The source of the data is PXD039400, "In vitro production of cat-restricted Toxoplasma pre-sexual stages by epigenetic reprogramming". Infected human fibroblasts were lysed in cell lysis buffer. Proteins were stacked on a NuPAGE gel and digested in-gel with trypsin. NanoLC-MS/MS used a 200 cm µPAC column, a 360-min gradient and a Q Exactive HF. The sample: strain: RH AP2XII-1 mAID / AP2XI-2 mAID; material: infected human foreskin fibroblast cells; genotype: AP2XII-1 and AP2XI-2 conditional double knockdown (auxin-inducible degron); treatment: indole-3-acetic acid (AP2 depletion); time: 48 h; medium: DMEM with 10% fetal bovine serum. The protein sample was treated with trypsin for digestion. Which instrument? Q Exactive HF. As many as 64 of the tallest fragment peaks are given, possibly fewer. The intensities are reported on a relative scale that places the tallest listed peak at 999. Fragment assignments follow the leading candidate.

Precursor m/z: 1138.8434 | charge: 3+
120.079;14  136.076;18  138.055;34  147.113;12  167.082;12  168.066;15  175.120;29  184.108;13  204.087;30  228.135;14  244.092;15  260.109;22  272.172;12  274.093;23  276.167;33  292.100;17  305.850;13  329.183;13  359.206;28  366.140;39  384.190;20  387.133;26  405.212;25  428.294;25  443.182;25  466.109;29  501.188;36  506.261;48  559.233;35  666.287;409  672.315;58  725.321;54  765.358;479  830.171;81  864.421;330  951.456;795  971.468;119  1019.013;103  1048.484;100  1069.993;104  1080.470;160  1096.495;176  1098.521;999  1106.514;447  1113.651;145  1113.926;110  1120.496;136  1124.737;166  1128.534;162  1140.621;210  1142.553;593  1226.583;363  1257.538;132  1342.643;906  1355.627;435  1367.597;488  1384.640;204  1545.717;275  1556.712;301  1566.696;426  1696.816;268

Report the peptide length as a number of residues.
The peptide has 29 residues.

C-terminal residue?
R, arginine.

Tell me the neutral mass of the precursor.
Using (m/z − 1.00728) × 3, the mass is 3413.508 Da.

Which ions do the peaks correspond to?
175.12 is y1, 276.17 is y2, 405.21 is y3, 506.26 is y4, 666.29 is y5, 765.36 is y6, 864.42 is y7, 951.46 is y8, 1098.52 is y9, 1226.58 is y10, 1355.63 is y11, 1556.71 is y13, 260.11 is b2, 1384.64 is b11, 1367.60 is b11-NH3, 1566.70 is b13-NH3, 244.09 is int. NE, 120.08 is Imm-F, 136.08 is Imm-Y

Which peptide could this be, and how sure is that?
QMYEEGIRDYVAQM[Oxidation]GASNEQFSVVC[Carbamidomethyl]TETR
Estimated confidence: very high

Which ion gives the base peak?
That's y9 at m/z 1098.521, in other words the last 9 residues (FSVVCTETR), charge 1+.

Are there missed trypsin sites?
After R8; 1 in total.